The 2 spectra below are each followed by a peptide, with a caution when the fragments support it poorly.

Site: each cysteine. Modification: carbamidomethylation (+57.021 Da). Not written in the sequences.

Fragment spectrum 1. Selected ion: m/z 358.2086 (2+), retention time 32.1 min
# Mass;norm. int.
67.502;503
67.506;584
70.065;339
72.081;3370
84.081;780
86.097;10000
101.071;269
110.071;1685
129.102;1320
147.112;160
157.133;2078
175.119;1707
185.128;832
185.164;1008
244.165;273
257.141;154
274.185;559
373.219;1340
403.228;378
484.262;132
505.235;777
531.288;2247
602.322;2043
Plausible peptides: {"IAAGEVR": "70%", "LAAGEVR": "25%"}
The I/L forms fit the peaks equally well.
Measured neutral mass: 714.403 Da
Assignments (first sequence): y1 = 175.119; y2 = 274.185; y3 = 403.228; y5 = 531.288; y6 = 602.322; b2 = 185.128; y5-H2O 2+ = 257.141; a2 = 157.133; immonium V = 72.081; immonium L/I = 86.097

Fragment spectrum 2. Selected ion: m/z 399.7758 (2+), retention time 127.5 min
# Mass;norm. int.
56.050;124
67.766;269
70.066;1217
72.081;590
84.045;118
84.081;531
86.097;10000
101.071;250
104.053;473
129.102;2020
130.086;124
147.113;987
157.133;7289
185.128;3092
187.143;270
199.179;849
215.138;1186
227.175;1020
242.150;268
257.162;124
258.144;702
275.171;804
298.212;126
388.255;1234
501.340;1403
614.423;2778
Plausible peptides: {"ALLLLQK": "50%", "ALILLQK": "50%"}
The I/L forms fit the peaks equally well.
Measured neutral mass: 797.537 Da
Assignments (first sequence): y1 = 147.113; y2 = 275.171; y3 = 388.255; y4 = 501.340; y5 = 614.423; b2 = 185.128; b3 = 298.212; y1-H2O = 129.102; y1-NH3 = 130.086; y2-H2O = 257.162; y2-NH3 = 258.144; a2 = 157.133; int. LL-CO = 199.179; int. LL = 227.175; int. LQ = 242.150; immonium Q-NH3 = 84.045; immonium K-NH3 = 84.081; immonium L/I = 86.097; immonium Q = 101.071

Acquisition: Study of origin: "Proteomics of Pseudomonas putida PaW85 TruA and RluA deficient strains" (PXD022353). The sample was obtained from Pseudomonas putida KT2440. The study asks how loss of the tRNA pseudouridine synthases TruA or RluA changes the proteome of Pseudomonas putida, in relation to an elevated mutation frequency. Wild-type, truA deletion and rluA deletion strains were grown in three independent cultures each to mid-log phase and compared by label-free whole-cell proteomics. Sample details: strain: PaW85 (KT2440 isogenic); material: whole cells; genotype: rluA deletion; medium: M9 glucose + casamino acids; time: mid-log phase. Protease used: trypsin. The experiment used LTQ Orbitrap XL as its mass spectrometer.